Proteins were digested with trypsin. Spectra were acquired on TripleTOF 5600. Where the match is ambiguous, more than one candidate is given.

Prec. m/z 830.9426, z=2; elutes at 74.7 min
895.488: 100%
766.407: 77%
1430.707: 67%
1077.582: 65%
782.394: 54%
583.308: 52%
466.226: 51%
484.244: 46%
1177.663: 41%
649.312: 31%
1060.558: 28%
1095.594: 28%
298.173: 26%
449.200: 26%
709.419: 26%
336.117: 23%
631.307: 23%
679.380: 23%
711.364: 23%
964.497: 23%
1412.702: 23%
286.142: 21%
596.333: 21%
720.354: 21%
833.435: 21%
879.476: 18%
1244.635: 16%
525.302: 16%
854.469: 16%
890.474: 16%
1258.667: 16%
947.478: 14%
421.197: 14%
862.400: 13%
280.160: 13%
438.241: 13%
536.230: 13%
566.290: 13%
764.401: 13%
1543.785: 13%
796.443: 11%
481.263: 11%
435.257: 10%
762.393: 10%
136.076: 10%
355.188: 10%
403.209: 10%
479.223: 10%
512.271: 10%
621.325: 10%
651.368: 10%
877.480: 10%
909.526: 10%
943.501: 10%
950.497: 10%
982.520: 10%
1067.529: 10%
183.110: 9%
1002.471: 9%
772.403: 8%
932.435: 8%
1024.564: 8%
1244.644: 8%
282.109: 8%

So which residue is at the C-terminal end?
Valine, written V.

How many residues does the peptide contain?
The peptide has 16 residues.

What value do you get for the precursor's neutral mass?
1659.871 Da, i.e. (m/z − 1.00728) × 2.

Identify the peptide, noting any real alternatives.
ADPSIVQALSLYDGLV
Posterior probability: 99%
Competing matches: -

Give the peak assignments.
  136.076 immonium Y
  286.142 DGL internal
  336.117 YDG internal
  449.200 LYDG internal
  466.226 b5-H2O
  484.244 b5
  525.302 PSIVQ internal
  566.290 y5
  583.308 b6
  711.364 b7
  764.401 b8-H2O
  766.407 y7
  782.394 b8
  877.480 b9-H2O
  879.476 y8
  895.488 b9
  964.497 b10-H2O
  982.520 b10
  1060.558 y10-H2O
  1077.582 b11-H2O
  1095.594 b11
  1177.663 y11
  1258.667 b12
  1412.702 b14-H2O
  1430.707 b14
  1543.785 b15